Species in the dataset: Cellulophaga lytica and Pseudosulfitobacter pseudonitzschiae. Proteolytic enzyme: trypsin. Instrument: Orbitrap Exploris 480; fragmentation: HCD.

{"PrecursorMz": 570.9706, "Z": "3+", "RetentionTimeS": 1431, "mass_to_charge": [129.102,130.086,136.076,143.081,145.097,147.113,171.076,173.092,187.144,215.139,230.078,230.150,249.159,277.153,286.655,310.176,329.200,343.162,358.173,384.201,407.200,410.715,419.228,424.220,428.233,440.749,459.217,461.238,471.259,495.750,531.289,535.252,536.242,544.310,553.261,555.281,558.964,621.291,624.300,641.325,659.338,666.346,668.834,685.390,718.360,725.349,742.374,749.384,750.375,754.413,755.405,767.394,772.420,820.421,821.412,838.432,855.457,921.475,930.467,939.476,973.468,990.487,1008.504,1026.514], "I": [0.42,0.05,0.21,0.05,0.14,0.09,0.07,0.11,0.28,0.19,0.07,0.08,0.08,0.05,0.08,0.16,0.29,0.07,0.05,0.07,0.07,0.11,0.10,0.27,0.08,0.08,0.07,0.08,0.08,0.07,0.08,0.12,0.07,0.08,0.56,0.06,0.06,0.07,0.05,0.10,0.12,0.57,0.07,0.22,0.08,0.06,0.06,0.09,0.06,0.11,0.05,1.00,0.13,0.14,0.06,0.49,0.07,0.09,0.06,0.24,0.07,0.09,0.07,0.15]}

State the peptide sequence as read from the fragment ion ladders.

The precursor m/z of 570.9706 at charge 3+ translates to a neutral mass of 1709.890 Da.

The y-ion series, read from the C-terminus, with a start of 19.018 (water plus a proton):
y1 147.113: +128.095 = K
y2 310.176: +163.063 = Y
y3 424.220: +114.044 = N
y4 553.261: +129.041 = E
y5 666.346: +113.085 = L/I
y6 767.394: +101.048 = T
y7 838.432: +71.038 = A
y8 939.476: +101.044 = T
y9 1026.514: +87.038 = S
Going from the last y ion to the whole peptide (MH+): 684.38 = an unread stretch

b-ion ladder, read starting at the N-terminus, from a single proton (1.007):
b2 215.139: +214.132 = a gap that fits L/I + T (order open)
b? 685.390: +470.251 = an unread stretch
b? 772.420: +87.030 = S

Reading, N- to C-terminus: [214.132 Da][470.251 Da]STATLENYK (unresolved stretches are given as masses). Each L may be isoleucine.

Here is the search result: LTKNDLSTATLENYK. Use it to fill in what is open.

Gap 214.132 -> LT (214.132)
Gap 470.251 -> KNDL (470.249)
The whole peptide comes to 1709.884 Da, against 1709.890 measured.

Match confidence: very strong
Peak annotations: 129.102: y1-H2O, 130.086: y1-NH3, 136.076: immonium Y, 145.097: int. TA-CO, 147.113: y1, 173.092: int. TA, 187.144: a2, 215.139: b2, 230.078: int. ND, 230.150: int. TK, 286.655: b5^2, 310.176: y2, 343.162: int. NDL, 358.173: int. KND, 384.201: y6^2, 410.715: y7-H2O^2, 424.220: y3, 428.233: b8-H2O^2, 459.217: int. TKND, 461.238: y8-H2O^2, 471.259: int. KNDL, 535.252: y4-H2O, 553.261: y4, 555.281: b5-NH3, 666.346: y5, 685.390: b6, 749.384: y6-H2O, 750.375: y6-NH3, 754.413: b7-H2O, 767.394: y6, 772.420: b7, 820.421: y7-H2O, 821.412: y7-NH3, 838.432: y7, 855.457: b8-H2O, 921.475: y8-H2O, 939.476: y8, 1008.504: y9-H2O, 1026.514: y9